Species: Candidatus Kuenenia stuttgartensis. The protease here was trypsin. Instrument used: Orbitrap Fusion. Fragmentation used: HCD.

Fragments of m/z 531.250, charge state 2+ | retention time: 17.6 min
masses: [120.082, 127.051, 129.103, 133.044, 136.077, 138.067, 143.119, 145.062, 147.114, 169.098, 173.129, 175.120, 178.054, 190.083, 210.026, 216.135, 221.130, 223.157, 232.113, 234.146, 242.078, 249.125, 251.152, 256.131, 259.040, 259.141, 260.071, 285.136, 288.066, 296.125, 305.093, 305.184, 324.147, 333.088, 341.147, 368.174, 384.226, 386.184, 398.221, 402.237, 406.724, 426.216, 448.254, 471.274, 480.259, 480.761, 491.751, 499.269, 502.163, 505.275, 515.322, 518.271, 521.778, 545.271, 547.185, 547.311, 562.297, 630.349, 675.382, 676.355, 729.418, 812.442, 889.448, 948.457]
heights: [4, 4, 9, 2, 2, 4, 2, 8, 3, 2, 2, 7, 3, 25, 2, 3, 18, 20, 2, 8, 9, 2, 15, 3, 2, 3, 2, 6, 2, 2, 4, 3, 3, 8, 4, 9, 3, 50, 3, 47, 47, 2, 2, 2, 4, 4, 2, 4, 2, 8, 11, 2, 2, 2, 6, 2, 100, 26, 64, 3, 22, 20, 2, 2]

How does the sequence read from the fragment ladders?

The uncharged mass of the precursor at m/z 531.250 (2+) is 1060.485 Da.

y series, read from the C-terminus, starting from water plus a proton (19.018):
y1 147.114: +128.096 = K
y2 234.146: +87.032 = S
y3 305.184: +71.038 = A
y4 402.237: +97.053 = P
y5 515.322: +113.085 = L/I
y6 630.349: +115.027 = D
y7 729.418: +99.069 = V
y8 889.448: +160.030 = C(+57.02)
Remainder from the last y ion to MH+: 172.04 = D with the terminal +57.02

Start at 1.007 (a proton) and follow the b series from the N-terminus:
b ion 333.088: +332.081 = an unread stretch
b ion 547.185: +214.097 = a gap that may be D + V (this step gives no order)

matched_peptide = [+57.0215]-DC[+57.0215]VDIPASK; calculated_mass = 1060.486 Da. Note that the steps do not separate L from I.

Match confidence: 90%
Interpreted peaks:
ion	m/z
y4	402.237
y6	630.349
y7	729.418
y5	515.322
y1-18	129.103
b2	333.088
a1	145.062
y2	234.146
b4	547.185
a2	305.093
y4-18	384.226
int(PAS)	256.131
y1	147.114
y2-18	216.135
y3	305.184
Imm-C(cam)	133.044
y8	889.448